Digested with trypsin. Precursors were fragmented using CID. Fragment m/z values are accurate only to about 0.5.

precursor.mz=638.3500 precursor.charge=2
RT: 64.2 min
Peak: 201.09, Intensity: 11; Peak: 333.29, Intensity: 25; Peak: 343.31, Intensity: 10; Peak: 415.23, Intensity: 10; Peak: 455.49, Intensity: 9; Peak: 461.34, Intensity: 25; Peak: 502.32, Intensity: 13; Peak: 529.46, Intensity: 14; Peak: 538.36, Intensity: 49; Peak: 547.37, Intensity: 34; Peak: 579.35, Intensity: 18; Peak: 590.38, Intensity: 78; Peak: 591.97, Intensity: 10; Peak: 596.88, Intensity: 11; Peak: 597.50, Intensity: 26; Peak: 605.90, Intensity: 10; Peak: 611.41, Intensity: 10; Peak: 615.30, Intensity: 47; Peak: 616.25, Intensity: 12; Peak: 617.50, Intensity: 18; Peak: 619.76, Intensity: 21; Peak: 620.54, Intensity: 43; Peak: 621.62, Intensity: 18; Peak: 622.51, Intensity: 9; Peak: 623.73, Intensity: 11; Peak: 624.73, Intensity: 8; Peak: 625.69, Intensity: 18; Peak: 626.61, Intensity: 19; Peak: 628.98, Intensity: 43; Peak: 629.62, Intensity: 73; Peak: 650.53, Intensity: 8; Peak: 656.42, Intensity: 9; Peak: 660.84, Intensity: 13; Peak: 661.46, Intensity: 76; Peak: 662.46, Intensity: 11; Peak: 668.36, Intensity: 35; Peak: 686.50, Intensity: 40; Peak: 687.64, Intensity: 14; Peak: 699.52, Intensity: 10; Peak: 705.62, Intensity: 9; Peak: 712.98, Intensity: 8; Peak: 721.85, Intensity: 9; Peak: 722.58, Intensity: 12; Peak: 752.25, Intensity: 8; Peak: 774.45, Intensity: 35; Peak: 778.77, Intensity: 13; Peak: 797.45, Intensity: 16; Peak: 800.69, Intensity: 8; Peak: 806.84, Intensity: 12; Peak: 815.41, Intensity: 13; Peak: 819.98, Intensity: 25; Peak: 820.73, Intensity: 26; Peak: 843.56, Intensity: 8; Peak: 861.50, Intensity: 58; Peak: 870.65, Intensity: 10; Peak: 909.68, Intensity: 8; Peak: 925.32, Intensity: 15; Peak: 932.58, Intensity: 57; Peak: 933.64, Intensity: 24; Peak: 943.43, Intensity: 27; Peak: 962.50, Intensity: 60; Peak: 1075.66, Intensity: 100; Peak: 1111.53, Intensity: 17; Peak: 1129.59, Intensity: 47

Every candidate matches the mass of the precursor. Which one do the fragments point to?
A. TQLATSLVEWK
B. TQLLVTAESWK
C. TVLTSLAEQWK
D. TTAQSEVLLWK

Candidate C.

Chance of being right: 99%
Peaks accounted for:
333.29,y2 +WK
461.34,y3 +Q
590.38,y4 +E
661.46,y5 +A
774.45,y6 +L
861.50,y7 +S
962.50,y8 +T
1075.66,y9 +L
538.36,y9++
201.09,b2 +TV
415.23,b4 +LT
502.32,b5 +S
615.30,b6 +L
686.50,b7 +A
815.41,b8 +E
943.43,b9 +Q
1129.59,b10 +W
597.50,b6-H2O
797.45,b8-H2O
629.62,p-H2O++
616.25,b6 isotope
662.46,y5 isotope
687.64,b7 isotope